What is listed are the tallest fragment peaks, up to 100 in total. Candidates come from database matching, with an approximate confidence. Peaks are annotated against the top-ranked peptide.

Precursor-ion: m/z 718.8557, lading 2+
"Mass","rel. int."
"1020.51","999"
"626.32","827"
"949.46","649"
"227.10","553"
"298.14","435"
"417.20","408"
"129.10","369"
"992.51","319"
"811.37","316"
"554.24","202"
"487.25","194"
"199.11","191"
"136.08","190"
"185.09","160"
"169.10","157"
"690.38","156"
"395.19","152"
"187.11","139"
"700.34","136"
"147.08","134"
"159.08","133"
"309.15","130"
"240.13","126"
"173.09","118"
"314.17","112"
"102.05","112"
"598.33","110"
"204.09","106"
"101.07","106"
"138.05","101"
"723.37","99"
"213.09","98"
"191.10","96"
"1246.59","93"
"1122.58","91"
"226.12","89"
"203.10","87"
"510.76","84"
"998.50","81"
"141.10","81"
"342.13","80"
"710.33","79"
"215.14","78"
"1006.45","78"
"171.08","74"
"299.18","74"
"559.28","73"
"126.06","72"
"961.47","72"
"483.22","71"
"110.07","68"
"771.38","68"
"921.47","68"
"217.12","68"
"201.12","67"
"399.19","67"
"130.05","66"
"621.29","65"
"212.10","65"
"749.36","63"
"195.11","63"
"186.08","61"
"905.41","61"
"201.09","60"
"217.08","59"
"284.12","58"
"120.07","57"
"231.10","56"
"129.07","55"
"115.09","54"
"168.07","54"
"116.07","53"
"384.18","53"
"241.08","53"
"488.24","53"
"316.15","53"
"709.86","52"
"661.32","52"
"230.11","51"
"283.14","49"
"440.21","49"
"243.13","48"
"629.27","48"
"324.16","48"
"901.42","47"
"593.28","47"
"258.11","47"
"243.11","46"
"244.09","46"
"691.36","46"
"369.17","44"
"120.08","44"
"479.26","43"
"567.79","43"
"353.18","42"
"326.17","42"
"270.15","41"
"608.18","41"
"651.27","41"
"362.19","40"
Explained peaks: 102.05: y1-H2O, 120.07: y1, 173.09: y2-H2O, 191.10: y2, 240.13: int(AAP), 270.15: int(APT), 298.14: int(PEA), 299.18: b3, 324.16: int(EPP), 353.18: b7-H2O++, 362.19: b7++, 369.17: int(APEA), 399.19: y4-H2O, 417.20: y4, 479.26: b5-H2O, 488.24: y5, 510.76: b10++, 559.28: b11++, 598.33: a6, 626.32: b6, 709.86: prec-H2O++, 710.33: prec-NH3++, 723.37: b7, 811.37: y8, 921.47: a9, 949.46: b9, 992.51: a10, 1020.51: b10, 1246.59: b12
Interpretation: RAAPTEPPEAPEAT
Match probability: 0.99
Mods: none | Error: +1.8 ppm | Intensity explained: 46% | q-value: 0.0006 | Precursor neutral mass: 1435.697 Da | Stretches of unproven order: R1-A3, P4-E6, P8-E9

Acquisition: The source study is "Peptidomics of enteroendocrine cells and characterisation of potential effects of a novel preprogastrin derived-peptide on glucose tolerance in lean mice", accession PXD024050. The sample was obtained from Mus musculus. Enzyme field: none; sample not digested. Measurements were performed with Q Exactive as the instrument.